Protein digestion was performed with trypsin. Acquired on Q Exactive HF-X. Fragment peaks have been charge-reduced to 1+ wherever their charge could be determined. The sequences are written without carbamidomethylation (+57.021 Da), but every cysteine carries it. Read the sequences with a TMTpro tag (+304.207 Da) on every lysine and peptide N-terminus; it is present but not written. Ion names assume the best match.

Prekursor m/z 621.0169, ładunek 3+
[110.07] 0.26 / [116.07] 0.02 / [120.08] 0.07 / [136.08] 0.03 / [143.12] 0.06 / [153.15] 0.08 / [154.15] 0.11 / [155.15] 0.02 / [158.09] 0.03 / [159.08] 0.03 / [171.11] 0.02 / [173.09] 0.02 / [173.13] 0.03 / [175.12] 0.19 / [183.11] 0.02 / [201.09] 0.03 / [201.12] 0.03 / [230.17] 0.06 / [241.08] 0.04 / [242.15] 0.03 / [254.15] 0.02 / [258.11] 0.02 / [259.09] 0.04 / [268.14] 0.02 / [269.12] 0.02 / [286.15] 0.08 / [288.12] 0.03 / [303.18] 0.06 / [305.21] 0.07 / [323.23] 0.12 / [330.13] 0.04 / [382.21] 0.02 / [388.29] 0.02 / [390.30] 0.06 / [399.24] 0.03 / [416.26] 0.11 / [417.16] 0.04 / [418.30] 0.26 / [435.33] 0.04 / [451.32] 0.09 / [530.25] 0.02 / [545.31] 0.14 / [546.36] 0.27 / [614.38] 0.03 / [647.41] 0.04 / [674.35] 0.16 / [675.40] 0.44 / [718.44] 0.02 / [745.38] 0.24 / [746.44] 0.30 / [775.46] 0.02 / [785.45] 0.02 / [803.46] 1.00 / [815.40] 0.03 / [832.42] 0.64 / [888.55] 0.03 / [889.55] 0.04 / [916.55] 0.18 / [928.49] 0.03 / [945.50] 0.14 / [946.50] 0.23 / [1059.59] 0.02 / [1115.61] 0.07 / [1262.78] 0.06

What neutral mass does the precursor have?
Subtract 1.00728 from the m/z and multiply the result by 3: 1860.029 Da.

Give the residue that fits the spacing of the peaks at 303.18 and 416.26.
Subtraction gives 113.08, which matches the residue mass of leucine or isoleucine (L/I) (113.08).

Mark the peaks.
ion	m/z
GI-CO internal	143.12
y1-NH3	158.09
SA internal	159.08
GI internal	171.11
EA-CO internal	173.09
LS-CO internal	173.13
y1	175.12
LS-H2O internal	183.11
EA internal	201.09
LS internal	201.12
EE-H2O internal	241.08
LQ internal	242.15
QE internal	258.11
EE internal	259.09
y2-NH3	286.15
SAE internal	288.12
y2	303.18
tag ion	305.21
AEE internal	330.13
a1	390.30
y3-NH3	399.24
y3	416.26
SAEE internal	417.16
b1	418.30
y4	545.31
b2	546.36
a3	647.41
y5	674.35
b3	675.40
a4	718.44
y6	745.38
b4	746.44
a5	775.46
b5-H2O	785.45
b5	803.46
y7	832.42
a6	888.55
b6	916.55
y8	945.50
y10	1115.61

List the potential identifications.
LQEAGILSAEELQR
Posterior probability: 0.99

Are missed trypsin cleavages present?
No.

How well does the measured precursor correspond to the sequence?
The calculated m/z equals 621.0165; accordingly, the error equals +0.6 ppm.

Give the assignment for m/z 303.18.
What appears at m/z 303.18 is y2, namely the last 2 residues (QR), charge 1+.